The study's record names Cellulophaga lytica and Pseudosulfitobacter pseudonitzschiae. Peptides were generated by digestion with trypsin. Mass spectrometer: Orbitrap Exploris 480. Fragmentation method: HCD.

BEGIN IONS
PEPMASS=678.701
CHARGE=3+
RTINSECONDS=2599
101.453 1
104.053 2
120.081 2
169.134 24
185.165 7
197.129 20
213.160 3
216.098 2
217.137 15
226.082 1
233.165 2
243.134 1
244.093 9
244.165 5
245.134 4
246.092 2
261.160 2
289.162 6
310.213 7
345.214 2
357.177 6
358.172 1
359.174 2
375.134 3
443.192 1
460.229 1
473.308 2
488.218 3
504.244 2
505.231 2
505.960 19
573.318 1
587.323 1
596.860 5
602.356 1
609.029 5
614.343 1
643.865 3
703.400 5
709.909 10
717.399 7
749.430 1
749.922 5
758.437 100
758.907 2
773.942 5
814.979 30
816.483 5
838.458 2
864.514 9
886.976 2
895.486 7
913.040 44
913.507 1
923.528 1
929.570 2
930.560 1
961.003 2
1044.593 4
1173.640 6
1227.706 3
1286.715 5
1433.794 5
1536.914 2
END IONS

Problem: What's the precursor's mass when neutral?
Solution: Take the m/z, subtract 1.00728, multiply what remains by 3, and you get 2033.081 Da.

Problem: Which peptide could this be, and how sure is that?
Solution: LMNEIFLEDILTEKTPK (high)

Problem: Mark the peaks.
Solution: 104.053 = M immonium, 120.081 = F immonium, 217.137 = a(2), 244.165 = y(2), 245.134 = b(2), 345.214 = y(3), 357.177 = internal NEI, 359.174 = b(3), 375.134 = internal MNE, 473.308 = y(4), 488.218 = b(4), 504.244 = internal NEIF, 505.231 = internal FLED, 587.323 = y(10)^2, 602.356 = y(5), 643.865 = y(11)^2, 703.400 = y(6), 717.399 = y(12)^2, 773.942 = y(13)^2, 816.483 = y(7), 838.458 = y(14)^2, 895.486 = y(15)^2, 929.570 = y(8), 961.003 = y(16)^2, 1044.593 = y(9), 1173.640 = y(10), 1286.715 = y(11), 1433.794 = y(12)

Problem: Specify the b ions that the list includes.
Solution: b2, b3 and b4.

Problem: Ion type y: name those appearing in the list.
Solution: y2, y3, y4, y5, y6, y7, y8, y9, y10, y11, y12, y13, y14, y15 and y16.

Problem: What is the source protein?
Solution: Plasmid pRiA4b Orf3-like domain-containing protein (Celly_0090, F0RFW5, Cellulophaga lytica), residues 75 to 91.

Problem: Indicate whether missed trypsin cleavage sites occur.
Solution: The missed-cleavage count is 1, with no cut after K14.